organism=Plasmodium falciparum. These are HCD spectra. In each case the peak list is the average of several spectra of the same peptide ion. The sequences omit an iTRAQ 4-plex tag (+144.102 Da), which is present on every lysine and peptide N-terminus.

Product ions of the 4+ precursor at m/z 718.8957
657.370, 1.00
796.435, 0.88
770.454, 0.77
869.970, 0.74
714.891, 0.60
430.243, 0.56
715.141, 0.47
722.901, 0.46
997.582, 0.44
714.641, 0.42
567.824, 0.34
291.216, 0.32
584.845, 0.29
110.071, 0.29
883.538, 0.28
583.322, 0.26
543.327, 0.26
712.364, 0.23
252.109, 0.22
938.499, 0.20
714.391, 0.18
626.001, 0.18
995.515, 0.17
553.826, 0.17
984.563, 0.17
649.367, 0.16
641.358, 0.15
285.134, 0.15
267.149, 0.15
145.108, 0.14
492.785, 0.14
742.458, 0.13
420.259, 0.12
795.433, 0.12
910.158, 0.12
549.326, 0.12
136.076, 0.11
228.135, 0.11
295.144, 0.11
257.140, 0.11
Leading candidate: LGDINLLNHFFFEALKEYEK
Estimated confidence: almost certain, 99%
Chemical formula: C128[13C]9H206N29[15N]3O35 | Theoretical neutral mass: 2871.5536 Da | Bonds covered: 17 of 19
Peak labels:
* 110.071 = H immonium
* 136.076 = Y immonium
* 145.108 = cleaved tag
* 228.135 = IN internal
* 252.109 = NH internal
* 257.140 = HF-CO internal
* 267.149 = FF-CO internal
* 285.134 = HF internal
* 291.216 = y1
* 295.144 = FF internal
* 420.259 = y2
* 430.243 = b3
* 492.785 = y5²⁺
* 543.327 = b4
* 549.326 = y6²⁺
* 567.824 = b9²⁺
* 583.322 = y3
* 584.845 = y7²⁺
* 626.001 = y12³⁺
* 641.358 = b10²⁺
* 649.367 = y8²⁺
* 657.370 = b5
* 712.364 = y4
* 714.391 = p-H2O⁴⁺
* 714.641 = p-NH3⁴⁺
* 714.891 = b11²⁺
* 722.901 = y9²⁺
* 742.458 = a6
* 770.454 = b6
* 796.435 = y10²⁺
* 869.970 = y11²⁺
* 883.538 = b7
* 938.499 = y12²⁺
* 984.563 = y5
* 995.515 = y13²⁺
* 997.582 = b8